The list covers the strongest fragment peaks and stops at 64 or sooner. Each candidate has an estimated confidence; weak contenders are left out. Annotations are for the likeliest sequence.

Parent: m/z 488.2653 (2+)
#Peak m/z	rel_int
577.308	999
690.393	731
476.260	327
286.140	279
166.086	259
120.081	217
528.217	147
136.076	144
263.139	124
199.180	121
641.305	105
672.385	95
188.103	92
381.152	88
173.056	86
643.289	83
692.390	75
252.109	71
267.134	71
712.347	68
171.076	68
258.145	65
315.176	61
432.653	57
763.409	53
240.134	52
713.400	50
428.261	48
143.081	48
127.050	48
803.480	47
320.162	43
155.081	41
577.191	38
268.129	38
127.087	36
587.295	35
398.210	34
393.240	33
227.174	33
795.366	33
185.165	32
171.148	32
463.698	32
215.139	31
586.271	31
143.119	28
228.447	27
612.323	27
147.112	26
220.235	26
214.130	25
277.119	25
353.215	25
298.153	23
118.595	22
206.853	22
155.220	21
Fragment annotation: 120.081 -> immonium F; 166.086 -> y1; 173.056 -> b2; 199.180 -> int IL-CO; 214.130 -> int GR; 215.139 -> int LT; 227.174 -> int IL; 258.145 -> a3; 263.139 -> y2; 268.129 -> b3-H2O; 286.140 -> b3; 315.176 -> int TGR; 393.240 -> y7-H2O++; 428.261 -> int LTGR; 476.260 -> y4; 577.308 -> y5; 672.385 -> y6-H2O; 690.393 -> y6; 713.400 -> b7; 803.480 -> y7
Peptide: GDILTGRPF (secure)
PTMs: none
Bonds covered: 6 of 8
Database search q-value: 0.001
Neutral mass: 974.516 Da
Termini: one end was not made by the enzyme

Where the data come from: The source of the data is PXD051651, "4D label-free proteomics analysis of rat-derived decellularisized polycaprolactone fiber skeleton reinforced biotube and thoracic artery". The sample material stems from Rattus norvegicus. Recorded for this sample: material: decellularized polycaprolactone fiber reinforced biotube. The enzyme used for digestion was trypsin. Spectra from Orbitrap Fusion, fragmentation method HCD.